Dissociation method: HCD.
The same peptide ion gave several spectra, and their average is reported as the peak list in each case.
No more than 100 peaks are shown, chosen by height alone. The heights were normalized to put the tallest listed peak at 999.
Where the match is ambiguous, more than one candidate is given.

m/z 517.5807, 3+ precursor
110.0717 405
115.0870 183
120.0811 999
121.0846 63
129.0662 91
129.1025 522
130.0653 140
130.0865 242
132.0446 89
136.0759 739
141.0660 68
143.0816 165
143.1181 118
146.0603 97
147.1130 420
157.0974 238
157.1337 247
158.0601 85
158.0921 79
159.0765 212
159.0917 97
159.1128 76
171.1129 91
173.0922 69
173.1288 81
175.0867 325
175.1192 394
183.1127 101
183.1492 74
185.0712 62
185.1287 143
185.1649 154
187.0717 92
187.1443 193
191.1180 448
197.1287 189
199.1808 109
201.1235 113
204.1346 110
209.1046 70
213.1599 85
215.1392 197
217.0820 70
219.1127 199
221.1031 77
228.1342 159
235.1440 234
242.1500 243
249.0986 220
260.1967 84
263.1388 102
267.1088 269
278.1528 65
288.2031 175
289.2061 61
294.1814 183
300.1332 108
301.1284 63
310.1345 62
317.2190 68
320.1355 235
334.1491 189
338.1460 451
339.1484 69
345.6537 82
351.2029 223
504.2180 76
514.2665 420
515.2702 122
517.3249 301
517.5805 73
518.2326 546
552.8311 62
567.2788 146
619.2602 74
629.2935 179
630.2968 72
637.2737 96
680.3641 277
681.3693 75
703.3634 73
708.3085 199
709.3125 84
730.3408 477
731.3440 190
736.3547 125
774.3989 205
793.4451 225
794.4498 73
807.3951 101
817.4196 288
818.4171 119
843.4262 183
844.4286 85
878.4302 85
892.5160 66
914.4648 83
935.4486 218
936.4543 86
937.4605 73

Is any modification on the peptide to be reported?
Yes, specifically oxidation on W5.

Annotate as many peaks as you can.
147.1130 = y1 +K; 294.1814 = y2 +F; 351.2029 = y3 +G; 514.2665 = y4 +Y; 629.2935 = y5 +D; 730.3408 = y6 +T; 843.4262 = y7 +L; 914.4648 = y8 +A; 267.1088 = b2 +EH; 338.1460 = b3 +A; 637.2737 = b5 +PW[Oxidation]; 708.3085 = b6 +A; 129.1025 = y1-H2O; 130.0865 = y1-NH3; 249.0986 = b2-H2O; 320.1355 = b3-H2O; 619.2602 = b5-H2O; 310.1345 = b5-H2O²⁺; 345.6537 = b6-H2O²⁺; 517.5805 = p³⁺; 110.0717 = Imm-H; 120.0811 = Imm-F; 136.0759 = Imm-Y; 159.0917 = Imm-W; 121.0846 = Imm-F isotope; 339.1484 = b3 isotope; 515.2702 = y4 isotope; 630.2968 = y5 isotope; 709.3125 = b6 isotope; 731.3440 = y6 isotope; 844.4286 = y7 isotope

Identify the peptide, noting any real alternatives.
EHAPW[Oxidation]ALTDYGFK, probability 98%